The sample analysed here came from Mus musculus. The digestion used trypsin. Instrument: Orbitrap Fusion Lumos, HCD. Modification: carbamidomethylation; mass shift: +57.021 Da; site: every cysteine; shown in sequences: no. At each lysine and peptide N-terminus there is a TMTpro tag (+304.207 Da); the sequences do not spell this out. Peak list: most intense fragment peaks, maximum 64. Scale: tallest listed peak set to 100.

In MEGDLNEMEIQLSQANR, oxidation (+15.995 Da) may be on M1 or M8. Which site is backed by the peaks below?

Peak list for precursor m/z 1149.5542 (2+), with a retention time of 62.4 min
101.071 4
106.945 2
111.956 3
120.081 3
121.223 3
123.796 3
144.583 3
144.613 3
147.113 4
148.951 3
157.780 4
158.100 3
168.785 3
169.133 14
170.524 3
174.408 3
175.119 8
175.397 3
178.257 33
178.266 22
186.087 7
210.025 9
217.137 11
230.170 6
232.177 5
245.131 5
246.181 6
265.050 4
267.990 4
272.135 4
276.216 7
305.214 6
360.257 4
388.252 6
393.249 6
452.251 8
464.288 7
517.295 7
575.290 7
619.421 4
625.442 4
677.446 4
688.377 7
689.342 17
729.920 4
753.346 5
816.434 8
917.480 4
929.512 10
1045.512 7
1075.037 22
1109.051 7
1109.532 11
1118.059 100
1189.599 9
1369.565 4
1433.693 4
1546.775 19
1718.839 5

M1 bears the modification, and the peptide is M(+15.99)EGDLNEMEIQLSQANR. M1 fits b1 at 452.251, b7 at 1109.532 and y10 at 1189.599; the alternative, M8, fails to.

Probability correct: 99%
Peak labels:
m/z 175.119: y1 +R
m/z 575.290: y5
m/z 688.377: y6 +L
m/z 816.434: y7 +Q
m/z 929.512: y8 +I
m/z 1189.599: y10 +ME
m/z 452.251: b1 +M(+15.99)
m/z 753.346: b4 +EGD
m/z 1109.532: b7 +LNE
m/z 272.135: y2-NH3
m/z 517.295: b2-CH4SO
m/z 689.342: b4-CH4SO
m/z 1045.512: b7-CH4SO
m/z 101.071: immonium Q
m/z 305.214: intact tag